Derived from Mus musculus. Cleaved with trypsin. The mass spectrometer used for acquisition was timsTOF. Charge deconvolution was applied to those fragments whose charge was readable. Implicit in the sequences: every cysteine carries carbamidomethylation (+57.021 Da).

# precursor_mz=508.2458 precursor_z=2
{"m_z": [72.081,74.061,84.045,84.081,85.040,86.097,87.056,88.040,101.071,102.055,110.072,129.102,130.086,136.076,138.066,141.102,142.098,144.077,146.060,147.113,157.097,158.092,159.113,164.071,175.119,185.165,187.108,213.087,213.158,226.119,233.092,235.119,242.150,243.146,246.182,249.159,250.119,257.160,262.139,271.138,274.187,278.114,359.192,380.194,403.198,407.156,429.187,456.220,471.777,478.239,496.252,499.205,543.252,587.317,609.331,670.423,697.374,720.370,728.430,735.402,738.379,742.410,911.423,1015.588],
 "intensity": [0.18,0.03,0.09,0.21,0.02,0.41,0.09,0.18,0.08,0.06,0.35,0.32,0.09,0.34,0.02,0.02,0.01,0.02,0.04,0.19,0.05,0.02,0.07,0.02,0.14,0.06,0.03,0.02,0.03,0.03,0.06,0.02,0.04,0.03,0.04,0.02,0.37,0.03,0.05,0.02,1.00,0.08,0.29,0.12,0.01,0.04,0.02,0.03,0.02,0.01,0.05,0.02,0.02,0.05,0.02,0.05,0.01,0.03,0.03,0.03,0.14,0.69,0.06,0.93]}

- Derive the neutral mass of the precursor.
  Computed: 1014.477 Da. Method: (m/z − 1.00728) × 2.

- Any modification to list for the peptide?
  No, there is none to report.

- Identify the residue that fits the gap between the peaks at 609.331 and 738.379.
  Peak-to-peak difference 129.048; matches glutamate (E), residue mass 129.043.

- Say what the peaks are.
  147.113 y1 +K; 262.139 y2 +D; 359.192 y3 +P; 496.252 y4 +H; 609.331 y5 +L; 738.379 y6 +E; 278.114 b2 +NY; 407.156 b3 +E; 129.102 y1-H2O; 130.086 y1-NH3; 478.239 y4-H2O; 720.370 y6-H2O; 87.056 a1; 250.119 a2; 380.194 int. ELH; 84.045 Imm-E-H2O; 84.081 Imm-K-NH3; 86.097 Imm-L/I; 88.040 Imm-D; 102.055 Imm-E; 110.072 Imm-H; 136.076 Imm-Y

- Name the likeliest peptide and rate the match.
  {"NYELHPDK": "99%"}

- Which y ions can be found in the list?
  y1, y2, y3, y4, y5 and y6.

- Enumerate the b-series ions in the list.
  b2 and b3.